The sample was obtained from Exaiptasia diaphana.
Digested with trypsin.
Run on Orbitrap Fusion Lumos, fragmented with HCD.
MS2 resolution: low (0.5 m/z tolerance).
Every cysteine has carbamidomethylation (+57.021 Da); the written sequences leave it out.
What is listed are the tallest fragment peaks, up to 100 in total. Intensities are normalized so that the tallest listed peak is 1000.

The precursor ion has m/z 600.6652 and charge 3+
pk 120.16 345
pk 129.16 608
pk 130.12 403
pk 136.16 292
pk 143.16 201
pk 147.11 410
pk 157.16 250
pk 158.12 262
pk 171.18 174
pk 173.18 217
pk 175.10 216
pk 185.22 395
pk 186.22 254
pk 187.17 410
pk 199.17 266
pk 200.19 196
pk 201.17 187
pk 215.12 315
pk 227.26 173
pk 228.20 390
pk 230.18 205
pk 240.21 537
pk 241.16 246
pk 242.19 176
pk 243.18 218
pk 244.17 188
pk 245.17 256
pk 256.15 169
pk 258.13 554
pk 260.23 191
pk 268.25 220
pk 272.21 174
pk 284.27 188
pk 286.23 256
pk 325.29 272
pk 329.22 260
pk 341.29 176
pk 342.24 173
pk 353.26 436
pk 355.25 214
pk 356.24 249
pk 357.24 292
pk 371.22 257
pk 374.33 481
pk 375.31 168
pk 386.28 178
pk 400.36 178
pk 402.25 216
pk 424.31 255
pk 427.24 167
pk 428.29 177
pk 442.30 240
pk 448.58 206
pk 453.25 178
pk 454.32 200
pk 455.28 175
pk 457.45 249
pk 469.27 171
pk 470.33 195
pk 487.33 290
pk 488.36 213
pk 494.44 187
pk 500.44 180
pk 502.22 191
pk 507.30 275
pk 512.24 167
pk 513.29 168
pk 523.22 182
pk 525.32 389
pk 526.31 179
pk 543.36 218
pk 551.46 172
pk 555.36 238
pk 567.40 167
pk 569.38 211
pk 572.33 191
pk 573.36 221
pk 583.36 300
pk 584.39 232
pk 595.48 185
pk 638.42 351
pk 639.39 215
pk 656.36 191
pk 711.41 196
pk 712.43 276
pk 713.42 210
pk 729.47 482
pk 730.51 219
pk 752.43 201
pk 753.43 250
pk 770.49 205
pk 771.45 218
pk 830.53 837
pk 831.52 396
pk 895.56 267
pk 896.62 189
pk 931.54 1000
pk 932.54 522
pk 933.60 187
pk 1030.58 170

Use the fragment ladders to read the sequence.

With m/z 600.6652 and charge 3+, the precursor has a neutral mass of 1798.974 Da.

With water plus a proton (19.018) as the starting point, the y ladder from the C-terminus reads:
y1 147.11: +128.09 = K/Q
y2 260.23: +113.12 = L/I
y3 374.33: +114.10 = N
y4 487.33: +113.00 = L/I
y6 729.47: +242.14 = a gap consistent with E + L/I, or K/Q + N
y7 830.53: +101.06 = T
y8 931.54: +101.01 = T
y9 1030.58: +99.04 = V
Beyond the last y ion, up to the whole peptide (MH+): 769.40 = a gap, left open

Beginning at a proton (1.007), read the b ions from the N-terminus:
b2 258.13: +257.12 = a gap consistent with A + W, or C(+57.02) + P, or E + K/Q, or R + T
b3 371.22: +113.09 = L/I
b4 442.30: +71.08 = A
b5 543.36: +101.06 = T
b6 656.36: +113.00 = L/I
b7 770.49: +114.13 = N

Reading, N- to C-terminus: [gap 257.12]LATLNVTT[gap 242.14]LNL(K/Q) (unresolved stretches are given as masses). I and L are not distinguished.

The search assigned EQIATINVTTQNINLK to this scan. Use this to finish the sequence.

257.12 = EQ (calculated 257.101)
242.14 = QN (calculated 242.102)
The whole peptide comes to 1798.979 Da, against 1798.974 measured.

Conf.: 0.99
Fragment annotation: {"y(1)": 147.11, "y(2)": 260.23, "y(3)": 374.33, "y(4)": 487.33, "y(6)": 729.47, "y(7)": 830.53, "y(8)": 931.54, "y(9)": 1030.58, "b(2)": 258.13, "b(3)": 371.22, "b(4)": 442.30, "b(5)": 543.36, "b(6)": 656.36, "b(7)": 770.49, "y(1)-H2O": 129.16, "y(2)-NH3": 243.18, "y(3)-H2O": 356.24, "y(3)-NH3": 357.24, "y(4)-NH3": 470.33, "y(5)-H2O": 583.36, "y(6)-H2O": 711.41, "y(6)-NH3": 712.43, "b(5)-H2O": 525.32, "b(6)-H2O": 638.42, "b(7)-H2O": 752.43, "b(7)-NH3": 753.43, "a(2)": 230.18, "y(3) isotope": 375.31, "y(6) isotope": 730.51, "y(7) isotope": 831.52, "y(8) isotope": 932.54}